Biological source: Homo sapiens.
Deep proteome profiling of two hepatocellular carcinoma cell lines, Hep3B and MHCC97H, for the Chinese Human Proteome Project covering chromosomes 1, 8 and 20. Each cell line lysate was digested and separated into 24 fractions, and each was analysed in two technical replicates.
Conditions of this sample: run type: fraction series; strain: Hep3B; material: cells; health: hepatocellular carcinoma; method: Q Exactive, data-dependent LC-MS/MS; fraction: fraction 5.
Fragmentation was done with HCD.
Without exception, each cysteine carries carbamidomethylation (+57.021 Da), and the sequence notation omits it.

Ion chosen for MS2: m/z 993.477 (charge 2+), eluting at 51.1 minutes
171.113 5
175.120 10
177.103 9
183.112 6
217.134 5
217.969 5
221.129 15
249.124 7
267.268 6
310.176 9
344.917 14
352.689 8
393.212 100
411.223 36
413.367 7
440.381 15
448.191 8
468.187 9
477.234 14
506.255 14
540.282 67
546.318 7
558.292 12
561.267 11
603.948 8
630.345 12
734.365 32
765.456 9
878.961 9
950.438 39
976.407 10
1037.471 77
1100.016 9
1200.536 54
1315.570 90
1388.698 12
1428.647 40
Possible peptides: {"[Gln->pyro-Glu]-QVVTFLDYSTDLDTTER": "90%"}
Modified residues: cyclisation to pyroglutamate on the N-terminus | Molecular formula: C87H132N20O33 | Theoretical neutral mass: 1984.9266 Da | Explained intensity: 78% | Protein match: Tetratricopeptide repeat protein 27 (TTC27, Q6P3X3) | Measured neutral mass: 1984.939 Da | Residues whose order the peaks leave open: Q1-V3, T10-D11, L12-D13, T14-E16
Peak annotations: y1 at 175.120 | a2 at 183.112 | internal-TF-CO at 221.129 | internal-TF at 249.124 | b3 at 310.176 | b4-H2O at 393.212 | b4 at 411.223 | internal-TFLD at 477.234 | y4 at 506.255 | b5-H2O at 540.282 | b5 at 558.292 | y6 at 734.365 | y8 at 950.438 | y9 at 1037.471 | y10 at 1200.536 | y11 at 1315.570 | y12 at 1428.647